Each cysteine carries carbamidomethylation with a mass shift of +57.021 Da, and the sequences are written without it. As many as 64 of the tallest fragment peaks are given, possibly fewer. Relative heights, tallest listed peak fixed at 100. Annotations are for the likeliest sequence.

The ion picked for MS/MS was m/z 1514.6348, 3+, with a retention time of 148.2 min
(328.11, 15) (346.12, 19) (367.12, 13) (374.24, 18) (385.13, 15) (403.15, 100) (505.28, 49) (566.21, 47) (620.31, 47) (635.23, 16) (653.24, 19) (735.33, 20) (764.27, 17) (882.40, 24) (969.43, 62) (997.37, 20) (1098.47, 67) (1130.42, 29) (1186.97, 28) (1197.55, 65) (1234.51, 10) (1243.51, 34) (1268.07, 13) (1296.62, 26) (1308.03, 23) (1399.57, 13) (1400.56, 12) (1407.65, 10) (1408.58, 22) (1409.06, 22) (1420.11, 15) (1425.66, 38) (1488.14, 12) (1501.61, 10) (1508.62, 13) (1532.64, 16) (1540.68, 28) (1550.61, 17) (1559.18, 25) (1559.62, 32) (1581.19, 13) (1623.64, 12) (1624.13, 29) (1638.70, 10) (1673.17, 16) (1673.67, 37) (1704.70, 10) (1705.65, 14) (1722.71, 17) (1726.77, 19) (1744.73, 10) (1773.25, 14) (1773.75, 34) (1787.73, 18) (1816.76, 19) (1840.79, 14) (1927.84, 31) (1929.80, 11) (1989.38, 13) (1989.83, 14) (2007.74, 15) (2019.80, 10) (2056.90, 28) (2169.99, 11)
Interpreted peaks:
ion	m/z
y3	374.24
y4	505.28
y5	620.31
y6	735.33
y7	882.40
y8	969.43
y9	1098.47
y10	1197.55
y11	1296.62
y12	1425.66
y13	1540.68
y14	1726.77
y15	1840.79
y16	1927.84
y17	2056.90
y18	2169.99
y21^2	1268.07
y25^2	1488.14
y27^2	1581.19
y28^2	1638.70
y30^2	1744.73
y31^2	1773.25
y32^2	1816.76
b3	346.12
b4	403.15
b5	566.21
b6	653.24
b9	997.37
b19	2007.74
b21^2	1130.42
b22^2	1186.97
b23^2	1243.51
b24^2	1308.03
b26^2	1408.58
b27^2	1501.61
b29^2	1623.64
b30^2	1673.17
b31^2	1722.71
y12-H2O	1407.65
b3-H2O	328.11
b4-H2O	385.13
b6-H2O	635.23
b7-H2O	764.27
b23-H2O^2	1234.51
b26-H2O^2	1399.57
b28-NH3^2	1550.61
prec-H2O^3	1508.62
b29^2 M+1	1624.13
b30^2 M+1	1673.67
y31^2 M+1	1773.75
ID: (ac)-SSEGYSEQSGPDDVSHGMDHDLIESNWDEVVESFDDMNLK
Posterior probability: 0.99
Molecular formula: C190H277N49O77S2
Monoisotopic mass: 4540.8707 Da
Bond coverage: 28 of 39
Protein: RNA helicase (NEMVEDRAFT_v1g236625, A7RTJ5)
Position in protein: 2-41
Species: Nematostella vectensis
Measured neutral mass: 4540.883 Da

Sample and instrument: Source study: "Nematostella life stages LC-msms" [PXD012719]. The material is from Nematostella vectensis. Digestion protease: trypsin. The measurements used Q Exactive as the mass spectrometer and HCD for fragmentation.